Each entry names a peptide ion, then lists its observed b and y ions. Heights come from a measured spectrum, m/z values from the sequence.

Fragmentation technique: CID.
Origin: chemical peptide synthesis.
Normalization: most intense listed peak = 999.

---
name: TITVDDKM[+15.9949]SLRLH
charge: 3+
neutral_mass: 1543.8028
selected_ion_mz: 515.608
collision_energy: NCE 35
peak_list:
  - [156.077, 20, "y1+"]
  - [215.139, 71, "b2+"]
  - [316.187, 20, "b3+"]
  - [425.262, 10, "y3+"]
  - [450.758, 51, "y7++"]
  - [504.239, 51, "b9++"]
  - [508.271, 10, "y8++"]
  - [565.785, 51, "y9++"]
  - [615.319, 112, "y10++"]
  - [625.378, 20, "y5+"]
  - [665.843, 999, "y11++"]
  - [695.374, 41, "b12++"]
  - [722.385, 20, "y12++"]

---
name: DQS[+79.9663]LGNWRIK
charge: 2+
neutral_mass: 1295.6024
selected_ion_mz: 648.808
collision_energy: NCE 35
peak_list:
  - [244.093, 70, "b2+"]
  - [260.197, 30, "y2+"]
  - [411.091, 60, "b3+"]
  - [416.298, 70, "y3+"]
  - [443.767, 80, "y7++"]
  - [519.214, 20, "b8++"]
  - [524.175, 20, "b4+"]
  - [527.266, 190, "y8++"]
  - [575.756, 30, "b9++"]
  - [581.197, 30, "b5+"]
  - [591.295, 999, "y9++"]
  - [602.377, 70, "y4+"]
  - [695.240, 10, "b6+"]
  - [716.420, 40, "y5+"]
  - [773.442, 210, "y6+"]
  - [881.319, 10, "b7+"]
  - [886.526, 240, "y7+"]
  - [1037.420, 50, "b8+"]
  - [1053.524, 60, "y8+"]
  - [1150.504, 80, "b9+"]

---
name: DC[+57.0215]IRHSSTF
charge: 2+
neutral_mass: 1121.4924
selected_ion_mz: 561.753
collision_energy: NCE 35
peak_list:
  - [166.086, 34, "y1+"]
  - [267.134, 191, "y2+"]
  - [276.065, 135, "b2+"]
  - [341.658, 67, "b5++"]
  - [354.166, 34, "y3+"]
  - [385.174, 225, "b6++"]
  - [389.149, 22, "b3+"]
  - [424.225, 22, "y7++"]
  - [428.690, 202, "b7++"]
  - [441.198, 22, "y4+"]
  - [479.214, 696, "b8++"]
  - [504.240, 999, "y8++"]
  - [545.250, 292, "b4+"]
  - [578.257, 135, "y5+"]
  - [682.309, 404, "b5+"]
  - [734.358, 303, "y6+"]
  - [769.341, 314, "b6+"]
  - [847.442, 202, "y7+"]
  - [856.373, 281, "b7+"]
  - [957.421, 45, "b8+"]

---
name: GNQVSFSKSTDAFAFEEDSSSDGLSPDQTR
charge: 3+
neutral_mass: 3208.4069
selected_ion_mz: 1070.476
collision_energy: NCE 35
peak_list:
  - [399.199, 10, "b4+"]
  - [404.225, 90, "y3+"]
  - [468.233, 20, "b9++"]
  - [486.231, 20, "b5+"]
  - [518.757, 10, "b10++"]
  - [519.252, 30, "y4+"]
  - [581.770, 10, "y11++"]
  - [616.305, 649, "y5+"]
  - [633.299, 10, "b6+"]
  - [685.323, 70, "b13++"]
  - [703.337, 999, "y6+"]
  - [720.331, 30, "b7+"]
  - [794.376, 60, "b15++"]
  - [811.842, 40, "y15++"]
  - [816.421, 50, "y7+"]
  - [848.426, 20, "b8+"]
  - [858.897, 30, "b16++"]
  - [873.442, 210, "y8+"]
  - [885.377, 50, "y16++"]
  - [920.895, 40, "y17++"]
  - [923.418, 70, "b17++"]
  - [935.458, 40, "b9+"]
  - [980.932, 110, "b18++"]
  - [988.469, 150, "y9+"]
  - [994.429, 50, "y18++"]
  - [1024.448, 80, "b19++"]
  - [1029.948, 60, "y19++"]
  - [1036.506, 50, "b10+"]
  - [1087.461, 20, "y20++"]
  - [1111.480, 50, "b21++"]
  - [1137.985, 30, "y21++"]
  - [1151.533, 50, "b11+"]
  - [1162.533, 120, "y11+"]
  - [1168.993, 190, "b22++"]
  - [1181.501, 20, "y22++"]
  - [1197.504, 50, "b23++"]
  - [1222.570, 50, "b12+"]
  - [1245.549, 390, "y23++"]
  - [1249.566, 60, "y12+"]
  - [1254.046, 609, "b24++"]
  - [1289.065, 420, "y24++"]
  - [1297.562, 490, "b25++"]
  - [1346.088, 20, "b26++"]
  - [1362.599, 40, "y25++"]
  - [1364.592, 50, "y13+"]
  - [1369.638, 80, "b13+"]
  - [1403.602, 50, "b27++"]
  - [1406.115, 30, "y26++"]
  - [1440.675, 50, "b14+"]
  - [1455.649, 50, "y27++"]
  - [1493.635, 60, "y14+"]
  - [1518.155, 40, "b29++"]
  - [1587.744, 50, "b15+"]
  - [1622.678, 30, "y15+"]
  - [1716.786, 20, "b16+"]
  - [1840.783, 10, "y17+"]

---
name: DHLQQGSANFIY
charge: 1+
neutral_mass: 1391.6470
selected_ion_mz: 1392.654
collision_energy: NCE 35
peak_list:
  - [494.236, 20, "b4+"]
  - [622.294, 70, "b5+"]
  - [679.316, 40, "b6+"]
  - [766.348, 40, "b7+"]
  - [837.385, 90, "b8+"]
  - [899.426, 40, "y8+"]
  - [951.428, 150, "b9+"]
  - [1027.484, 40, "y9+"]
  - [1098.496, 500, "b10+"]
  - [1140.568, 40, "y10+"]
  - [1211.580, 999, "b11+"]
  - [1277.627, 110, "y11+"]

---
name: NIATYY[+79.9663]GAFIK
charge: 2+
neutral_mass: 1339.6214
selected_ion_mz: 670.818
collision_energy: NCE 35
peak_list:
  - [228.134, 220, "b2+"]
  - [260.197, 20, "y2+"]
  - [299.171, 140, "b3+"]
  - [400.219, 70, "b4+"]
  - [407.265, 50, "y3+"]
  - [478.302, 10, "y4+"]
  - [521.736, 20, "y8++"]
  - [535.324, 150, "y5+"]
  - [557.254, 90, "y9++"]
  - [563.282, 30, "b5+"]
  - [613.797, 50, "y10++"]
  - [778.354, 190, "y6+"]
  - [806.312, 60, "b6+"]
  - [863.333, 10, "b7+"]
  - [934.371, 70, "b8+"]
  - [941.417, 290, "y7+"]
  - [1042.464, 579, "y8+"]
  - [1081.439, 50, "b9+"]
  - [1113.502, 999, "y9+"]
  - [1194.523, 100, "b10+"]

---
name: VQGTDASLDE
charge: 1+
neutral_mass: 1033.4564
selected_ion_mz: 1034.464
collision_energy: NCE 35
peak_list:
  - [386.203, 20, "b4+"]
  - [463.203, 30, "y4+"]
  - [501.230, 130, "b5+"]
  - [534.241, 50, "y5+"]
  - [572.267, 170, "b6+"]
  - [649.268, 70, "y6+"]
  - [659.299, 120, "b7+"]
  - [750.315, 40, "y7+"]
  - [772.384, 529, "b8+"]
  - [807.337, 519, "y8+"]
  - [887.411, 999, "b9+"]
  - [935.395, 50, "y9+"]